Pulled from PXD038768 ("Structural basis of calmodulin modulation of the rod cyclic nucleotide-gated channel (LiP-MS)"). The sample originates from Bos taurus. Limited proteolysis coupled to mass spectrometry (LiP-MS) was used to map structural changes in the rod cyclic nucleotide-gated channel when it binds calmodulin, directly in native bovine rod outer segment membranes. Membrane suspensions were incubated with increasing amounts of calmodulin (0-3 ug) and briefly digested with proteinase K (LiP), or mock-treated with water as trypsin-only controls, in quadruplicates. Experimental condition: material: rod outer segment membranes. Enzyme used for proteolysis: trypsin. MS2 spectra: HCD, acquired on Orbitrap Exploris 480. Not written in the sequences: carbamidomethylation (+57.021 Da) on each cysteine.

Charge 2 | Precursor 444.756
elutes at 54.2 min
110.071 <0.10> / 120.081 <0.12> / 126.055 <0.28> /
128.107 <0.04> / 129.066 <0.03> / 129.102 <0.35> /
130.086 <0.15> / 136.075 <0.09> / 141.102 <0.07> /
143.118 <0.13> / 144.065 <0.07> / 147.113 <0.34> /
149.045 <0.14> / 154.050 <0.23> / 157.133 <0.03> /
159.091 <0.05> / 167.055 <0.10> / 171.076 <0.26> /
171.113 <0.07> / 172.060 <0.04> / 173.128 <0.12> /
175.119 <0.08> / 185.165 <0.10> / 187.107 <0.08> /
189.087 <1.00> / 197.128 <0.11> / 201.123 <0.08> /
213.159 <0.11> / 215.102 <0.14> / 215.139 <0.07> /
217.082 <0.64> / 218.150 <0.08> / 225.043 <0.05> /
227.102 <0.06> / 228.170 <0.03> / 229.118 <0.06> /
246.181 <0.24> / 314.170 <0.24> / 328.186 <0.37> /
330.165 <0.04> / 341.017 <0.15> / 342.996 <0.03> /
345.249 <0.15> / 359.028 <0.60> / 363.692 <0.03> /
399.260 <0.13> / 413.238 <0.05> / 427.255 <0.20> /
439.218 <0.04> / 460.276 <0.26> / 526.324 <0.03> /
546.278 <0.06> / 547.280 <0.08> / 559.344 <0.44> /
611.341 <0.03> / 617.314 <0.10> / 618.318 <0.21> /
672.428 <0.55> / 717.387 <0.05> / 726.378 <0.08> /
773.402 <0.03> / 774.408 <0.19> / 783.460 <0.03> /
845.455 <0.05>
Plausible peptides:
  SEIVDVVK (confidence 0.99)
Formula: C39H69N9O14
Calculated monoisotopic mass: 887.4964 Da
Intensity explained: 51%
Measured neutral mass: 887.497 Da
Order not shown by the fragments: S1-E2
Annotated peaks: [(147.113, "y1 +K"), (246.181, "y2 +V"), (345.249, "y3 +V"), (460.276, "y4 +D"), (559.344, "y5 +V"), (672.428, "y6 +I"), (217.082, "b2 +SE"), (330.165, "b3 +I"), (129.102, "y1-H2O"), (130.086, "y1-NH3"), (228.170, "y2-H2O"), (783.460, "y7-H2O"), (189.087, "a2"), (314.170, "int. VDV"), (328.186, "int. IVD"), (413.238, "int. VDVV"), (427.255, "int. IVDV")]